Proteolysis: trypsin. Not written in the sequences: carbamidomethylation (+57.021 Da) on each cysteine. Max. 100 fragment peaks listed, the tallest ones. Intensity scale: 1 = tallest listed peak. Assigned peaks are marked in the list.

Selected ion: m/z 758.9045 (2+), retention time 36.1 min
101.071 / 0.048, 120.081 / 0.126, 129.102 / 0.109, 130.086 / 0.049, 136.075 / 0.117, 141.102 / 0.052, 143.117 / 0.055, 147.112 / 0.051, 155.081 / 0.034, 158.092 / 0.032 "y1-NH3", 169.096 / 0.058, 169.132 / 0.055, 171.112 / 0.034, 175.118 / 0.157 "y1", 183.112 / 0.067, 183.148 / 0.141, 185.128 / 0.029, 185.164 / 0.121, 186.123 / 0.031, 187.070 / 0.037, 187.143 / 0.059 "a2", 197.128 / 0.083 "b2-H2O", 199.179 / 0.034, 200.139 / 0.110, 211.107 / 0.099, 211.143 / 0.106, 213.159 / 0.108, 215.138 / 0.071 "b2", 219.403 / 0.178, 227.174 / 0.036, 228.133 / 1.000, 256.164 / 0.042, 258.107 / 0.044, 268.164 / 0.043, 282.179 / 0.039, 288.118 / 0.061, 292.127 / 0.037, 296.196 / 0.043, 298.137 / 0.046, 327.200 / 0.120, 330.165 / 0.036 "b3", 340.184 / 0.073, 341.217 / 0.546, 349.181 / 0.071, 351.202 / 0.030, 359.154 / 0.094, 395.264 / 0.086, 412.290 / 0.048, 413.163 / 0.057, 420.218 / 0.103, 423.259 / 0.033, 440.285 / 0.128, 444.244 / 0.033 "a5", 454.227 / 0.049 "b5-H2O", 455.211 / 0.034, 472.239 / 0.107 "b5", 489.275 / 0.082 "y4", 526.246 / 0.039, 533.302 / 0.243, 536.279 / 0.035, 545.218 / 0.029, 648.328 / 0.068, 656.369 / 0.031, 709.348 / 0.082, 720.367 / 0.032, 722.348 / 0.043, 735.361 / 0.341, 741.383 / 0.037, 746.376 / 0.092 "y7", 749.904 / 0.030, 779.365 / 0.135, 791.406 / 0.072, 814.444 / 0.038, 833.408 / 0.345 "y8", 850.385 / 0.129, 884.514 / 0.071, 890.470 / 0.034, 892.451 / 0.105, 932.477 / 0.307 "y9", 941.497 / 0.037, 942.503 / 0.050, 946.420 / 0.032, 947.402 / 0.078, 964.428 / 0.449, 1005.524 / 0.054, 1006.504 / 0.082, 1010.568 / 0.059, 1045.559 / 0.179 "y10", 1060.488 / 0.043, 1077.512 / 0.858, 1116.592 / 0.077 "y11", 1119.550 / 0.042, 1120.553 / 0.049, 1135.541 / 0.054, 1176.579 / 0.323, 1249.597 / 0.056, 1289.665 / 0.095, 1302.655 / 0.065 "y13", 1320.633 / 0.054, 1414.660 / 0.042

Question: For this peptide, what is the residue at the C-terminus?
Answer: R, that is, arginine.

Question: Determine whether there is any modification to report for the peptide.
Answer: No, none to report.

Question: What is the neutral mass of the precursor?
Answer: The m/z less the proton mass (1.00728), all multiplied by 2, is 1515.794 Da.

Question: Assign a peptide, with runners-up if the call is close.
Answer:
1. ITDAALVSAADLSNR, 99%

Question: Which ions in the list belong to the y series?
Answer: y1, y4, y7, y8, y9, y10, y11 and y13.

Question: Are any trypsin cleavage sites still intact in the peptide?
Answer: None were missed.